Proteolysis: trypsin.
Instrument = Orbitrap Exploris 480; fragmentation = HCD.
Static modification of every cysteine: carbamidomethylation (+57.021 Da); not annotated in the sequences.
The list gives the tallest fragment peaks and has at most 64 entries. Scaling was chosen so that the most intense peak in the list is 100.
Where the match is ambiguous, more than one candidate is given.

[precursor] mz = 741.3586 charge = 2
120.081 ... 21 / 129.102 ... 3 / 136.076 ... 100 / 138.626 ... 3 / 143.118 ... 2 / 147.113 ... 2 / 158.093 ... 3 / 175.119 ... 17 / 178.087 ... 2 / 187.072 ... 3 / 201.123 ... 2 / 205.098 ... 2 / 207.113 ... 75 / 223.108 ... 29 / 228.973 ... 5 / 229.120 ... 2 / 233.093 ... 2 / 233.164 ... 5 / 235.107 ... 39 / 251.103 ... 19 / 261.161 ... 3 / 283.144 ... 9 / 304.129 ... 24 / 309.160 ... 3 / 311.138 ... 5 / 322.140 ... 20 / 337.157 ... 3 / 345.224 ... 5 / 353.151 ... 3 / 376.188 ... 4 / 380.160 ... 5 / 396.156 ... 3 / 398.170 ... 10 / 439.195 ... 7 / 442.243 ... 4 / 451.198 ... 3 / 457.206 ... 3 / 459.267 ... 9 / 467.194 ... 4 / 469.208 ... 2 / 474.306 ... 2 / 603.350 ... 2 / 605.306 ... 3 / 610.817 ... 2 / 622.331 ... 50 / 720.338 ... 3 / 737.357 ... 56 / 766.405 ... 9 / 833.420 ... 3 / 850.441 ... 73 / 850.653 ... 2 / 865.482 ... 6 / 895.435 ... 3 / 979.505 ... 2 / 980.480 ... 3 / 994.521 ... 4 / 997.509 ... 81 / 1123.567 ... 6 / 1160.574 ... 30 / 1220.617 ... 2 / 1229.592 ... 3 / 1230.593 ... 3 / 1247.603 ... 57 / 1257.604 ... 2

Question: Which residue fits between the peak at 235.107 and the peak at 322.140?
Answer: The residue matching the gap of 87.033 is serine (S), residue mass 87.032.

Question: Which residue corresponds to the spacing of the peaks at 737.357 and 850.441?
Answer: Spacing 113.084 -> leucine or isoleucine (L/I), residue mass 113.084.

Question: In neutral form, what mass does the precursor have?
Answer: The m/z less the proton mass (1.00728), all multiplied by 2, is 1480.703 Da.

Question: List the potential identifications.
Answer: AYSYFLDYNGLR (secure, 99%)

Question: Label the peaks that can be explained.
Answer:
- 136.076: imm Y
- 997.509: y8
- 207.113: a2
- 850.441: y7
- 1247.603: y10
- 737.357: y6
- 622.331: y5
- 235.107: b2
- 1160.574: y9
- 223.108: internal YS-CO
- 304.129: b3-H2O
- 120.081: imm F
- 322.140: b3
- 251.103: internal YS
- 175.119: y1
- 398.170: internal SYF
- 283.144: internal YF-CO
- 459.267: y4
- 233.164: internal FL-CO
- 311.138: internal YF
- 345.224: y3
- 380.160: internal SYF-H2O
- 376.188: internal FLD
- 467.194: b4-H2O
- 442.243: y4-NH3
- 605.306: y5-NH3
- 158.093: y1-NH3
- 980.480: y8-NH3
- 1230.593: y10-H2O isotope
- 833.420: y7-NH3
- 261.161: internal FL
- 1229.592: y10-H2O
- 233.093: internal YS-H2O
- 229.120: internal LD
- 201.123: internal LD-CO
- 979.505: y8-H2O

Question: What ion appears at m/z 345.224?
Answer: What appears at m/z 345.224 is y3, namely the last 3 residues (GLR), charge 1+.

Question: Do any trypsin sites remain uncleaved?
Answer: Count: 0.

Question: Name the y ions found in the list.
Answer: y1, y3, y4, y5, y6, y7, y8, y9 and y10.